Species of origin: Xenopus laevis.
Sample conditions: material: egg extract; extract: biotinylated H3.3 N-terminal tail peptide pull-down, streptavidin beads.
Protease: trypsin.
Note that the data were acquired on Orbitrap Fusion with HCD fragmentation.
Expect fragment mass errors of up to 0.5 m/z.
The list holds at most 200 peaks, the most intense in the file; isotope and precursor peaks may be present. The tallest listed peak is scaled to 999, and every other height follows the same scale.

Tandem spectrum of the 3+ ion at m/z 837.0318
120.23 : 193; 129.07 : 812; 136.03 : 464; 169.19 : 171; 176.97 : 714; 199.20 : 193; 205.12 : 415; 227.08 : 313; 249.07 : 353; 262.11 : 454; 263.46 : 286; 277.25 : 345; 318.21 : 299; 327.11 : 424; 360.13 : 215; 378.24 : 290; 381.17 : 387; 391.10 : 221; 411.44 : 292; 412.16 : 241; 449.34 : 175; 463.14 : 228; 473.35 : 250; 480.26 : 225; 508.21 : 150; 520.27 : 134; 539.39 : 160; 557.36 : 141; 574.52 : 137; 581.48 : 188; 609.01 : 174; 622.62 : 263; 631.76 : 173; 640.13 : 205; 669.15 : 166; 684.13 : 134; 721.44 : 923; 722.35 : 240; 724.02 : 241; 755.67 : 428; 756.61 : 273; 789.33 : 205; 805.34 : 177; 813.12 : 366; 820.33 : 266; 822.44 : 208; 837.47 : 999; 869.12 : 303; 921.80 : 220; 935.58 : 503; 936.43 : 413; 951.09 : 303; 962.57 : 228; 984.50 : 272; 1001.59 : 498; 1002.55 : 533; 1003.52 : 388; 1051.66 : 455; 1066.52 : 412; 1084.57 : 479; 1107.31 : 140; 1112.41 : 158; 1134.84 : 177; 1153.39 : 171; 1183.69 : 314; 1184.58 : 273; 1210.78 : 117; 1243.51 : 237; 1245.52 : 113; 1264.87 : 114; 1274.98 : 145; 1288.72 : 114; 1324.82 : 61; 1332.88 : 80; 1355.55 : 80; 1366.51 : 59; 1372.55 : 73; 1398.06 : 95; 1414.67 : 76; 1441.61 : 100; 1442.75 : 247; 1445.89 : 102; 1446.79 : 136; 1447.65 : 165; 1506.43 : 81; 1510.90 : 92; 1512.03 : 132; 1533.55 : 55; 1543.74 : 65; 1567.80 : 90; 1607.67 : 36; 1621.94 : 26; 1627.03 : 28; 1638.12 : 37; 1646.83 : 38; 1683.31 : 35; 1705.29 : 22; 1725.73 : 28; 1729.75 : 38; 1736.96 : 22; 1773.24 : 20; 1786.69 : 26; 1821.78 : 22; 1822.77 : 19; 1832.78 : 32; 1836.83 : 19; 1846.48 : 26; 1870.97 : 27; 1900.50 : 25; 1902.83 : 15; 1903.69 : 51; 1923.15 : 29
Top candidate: GFGFVTFENPDDAKDAMM[+15.9949]AMNGK
Match confidence: more likely than not, 65%
Runners-up: GFGFVTFENPDDAKDAM[+15.9949]MAMNGK, less likely, 35%
The peaks do not settle the modification site.
Neutral mass: 2508.074 Da
Annotated peaks (top candidate): 120.23 (imm(F)), 129.07 (y1-H2O+), 176.97 (a2+), 205.12 (b2+), 262.11 (b3+), 318.21 (y3+), 391.10 (b4-H2O+), 449.34 (y4+), 480.26 (a5+), 508.21 (b5+), 520.27 (y5+), 755.67 (y14++), 813.12 (y15++), 921.80 (b17++), 951.09 (y17++), 984.50 (y9+), 1001.59 (y18++), 1112.41 (y10+), 1153.39 (b21++ or y21++), 1183.69 (y11+), 1184.58 (y11+ isotope), 1607.67 (y15-NH3+)